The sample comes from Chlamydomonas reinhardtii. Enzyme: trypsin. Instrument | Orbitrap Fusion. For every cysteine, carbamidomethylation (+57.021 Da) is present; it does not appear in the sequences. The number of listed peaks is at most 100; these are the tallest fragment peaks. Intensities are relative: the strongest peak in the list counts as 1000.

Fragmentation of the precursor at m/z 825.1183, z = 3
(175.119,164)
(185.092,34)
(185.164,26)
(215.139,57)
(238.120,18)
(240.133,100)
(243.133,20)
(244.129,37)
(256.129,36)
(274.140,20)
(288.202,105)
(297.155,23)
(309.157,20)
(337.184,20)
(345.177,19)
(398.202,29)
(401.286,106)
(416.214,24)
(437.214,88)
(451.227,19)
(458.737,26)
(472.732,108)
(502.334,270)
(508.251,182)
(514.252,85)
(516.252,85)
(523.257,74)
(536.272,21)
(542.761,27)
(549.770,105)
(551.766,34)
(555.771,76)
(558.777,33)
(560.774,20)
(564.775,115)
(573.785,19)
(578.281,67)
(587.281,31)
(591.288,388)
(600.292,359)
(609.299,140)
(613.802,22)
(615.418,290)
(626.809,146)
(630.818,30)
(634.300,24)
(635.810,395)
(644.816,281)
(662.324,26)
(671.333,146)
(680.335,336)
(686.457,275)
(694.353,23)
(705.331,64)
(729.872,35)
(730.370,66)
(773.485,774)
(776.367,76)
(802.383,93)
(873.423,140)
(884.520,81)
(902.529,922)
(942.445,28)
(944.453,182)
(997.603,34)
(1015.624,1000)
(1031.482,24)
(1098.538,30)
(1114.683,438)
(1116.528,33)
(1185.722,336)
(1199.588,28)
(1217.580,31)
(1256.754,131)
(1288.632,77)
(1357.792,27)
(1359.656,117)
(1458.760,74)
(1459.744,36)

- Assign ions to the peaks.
  175.119 is y1; 288.202 is y2; 401.286 is y3; 502.334 is y4; 615.418 is y5; 686.457 is y6; 773.485 is y7; 902.529 is y8; 1015.624 is y9; 1114.683 is y10; 1185.722 is y11; 1256.754 is y12; 1357.792 is y13; 240.133 is b3; 337.184 is b4; 802.383 is b8; 873.423 is b9; 437.214 is b9++; 944.453 is b10; 472.732 is b10++; 508.251 is b11++; 1116.528 is b12; 558.777 is b12++; 1217.580 is b13; 609.299 is b13++; 1288.632 is b14; 644.816 is b14++; 1359.656 is b15; 680.335 is b15++; 729.872 is b16++; 884.520 is y8-H2O; 997.603 is y9-H2O; 1098.538 is b12-H2O; 549.770 is b12-H2O++; 1199.588 is b13-H2O; 600.292 is b13-H2O++; 635.810 is b14-H2O++; 671.333 is b15-H2O++; 215.139 is int. LT; 243.133 is int. IE; 244.129 is int. AAT; 256.129 is int. ATT-H2O; 274.140 is int. ATT; 297.155 is int. PAQ; 345.177 is int. AATT

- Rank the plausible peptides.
  APAPAQHEAAATTAAVIESALTLIR
Confidence: very high

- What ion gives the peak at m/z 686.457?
  The peak at m/z 686.457 is the ion y6, which here means the last 6 residues (ALTLIR), charge 1+.

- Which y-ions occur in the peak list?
  y1, y2, y3, y4, y5, y6, y7, y8, y9, y10, y11, y12 and y13.